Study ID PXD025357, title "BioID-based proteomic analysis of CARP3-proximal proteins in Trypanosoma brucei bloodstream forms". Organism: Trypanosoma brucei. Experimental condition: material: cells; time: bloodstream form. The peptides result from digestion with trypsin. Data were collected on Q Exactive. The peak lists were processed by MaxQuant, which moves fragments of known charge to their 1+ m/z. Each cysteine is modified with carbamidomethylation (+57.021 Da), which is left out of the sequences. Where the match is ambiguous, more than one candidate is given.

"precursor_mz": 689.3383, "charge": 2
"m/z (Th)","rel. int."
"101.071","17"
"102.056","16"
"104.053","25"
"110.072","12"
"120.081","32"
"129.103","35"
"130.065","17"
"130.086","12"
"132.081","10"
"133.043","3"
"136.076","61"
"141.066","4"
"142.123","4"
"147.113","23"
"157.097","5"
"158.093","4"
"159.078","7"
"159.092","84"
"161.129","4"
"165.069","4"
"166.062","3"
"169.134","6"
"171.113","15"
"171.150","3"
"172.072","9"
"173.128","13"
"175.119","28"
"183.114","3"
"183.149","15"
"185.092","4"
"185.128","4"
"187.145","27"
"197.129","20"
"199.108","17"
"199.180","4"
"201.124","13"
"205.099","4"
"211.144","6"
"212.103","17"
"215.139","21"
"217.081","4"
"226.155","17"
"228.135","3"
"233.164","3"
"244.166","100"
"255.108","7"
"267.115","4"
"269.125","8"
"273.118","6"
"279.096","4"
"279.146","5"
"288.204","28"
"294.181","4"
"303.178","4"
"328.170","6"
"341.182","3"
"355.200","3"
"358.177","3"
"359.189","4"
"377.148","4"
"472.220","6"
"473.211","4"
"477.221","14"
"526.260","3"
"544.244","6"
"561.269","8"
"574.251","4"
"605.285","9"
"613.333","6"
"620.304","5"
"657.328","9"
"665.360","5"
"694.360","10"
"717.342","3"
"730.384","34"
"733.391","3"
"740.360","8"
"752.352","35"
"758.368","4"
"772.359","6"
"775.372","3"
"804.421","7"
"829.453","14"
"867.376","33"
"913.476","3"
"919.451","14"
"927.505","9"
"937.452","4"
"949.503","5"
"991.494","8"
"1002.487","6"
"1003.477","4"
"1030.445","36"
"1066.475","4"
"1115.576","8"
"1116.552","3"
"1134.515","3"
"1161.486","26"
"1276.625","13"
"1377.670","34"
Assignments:
147.113 → y1
244.166 → y2
359.189 → y3
620.304 → y5
733.391 → y6
804.421 → y7
919.451 → y8
1276.625 → y11
199.108 → b2
574.251 → b5
758.368 → b7
1134.515 → b10
129.103 → y1-H2O
130.086 → y1-NH3
226.155 → y2-H2O
341.182 → y3-H2O
1002.487 → y9-CH4SO
1115.576 → y10-CH4SO
294.181 → b3-H2O
740.360 → b7-H2O
171.113 → a2
730.384 → a7
1377.670 → precursor
358.177 → int PLM(+15.99)
377.148 → int FND
544.244 → int PLM(+15.99)DA
657.328 → int PLM(+15.99)DAL
104.053 → M immonium
120.081 → F immonium
Possible identities: {"TPLM(+15.99)DALFNDPK": "near certain, 99%"}
Chemical formula: C61H96N14O20S | Monoisotopic mass: 1376.6646 Da | Mass error: -1.9 ppm | Explained intensity: 36% | Cleavages seen: 9 of 11 | Taxon: Trypanosoma brucei | Stretches of unproven order: L3-M4, F8-N9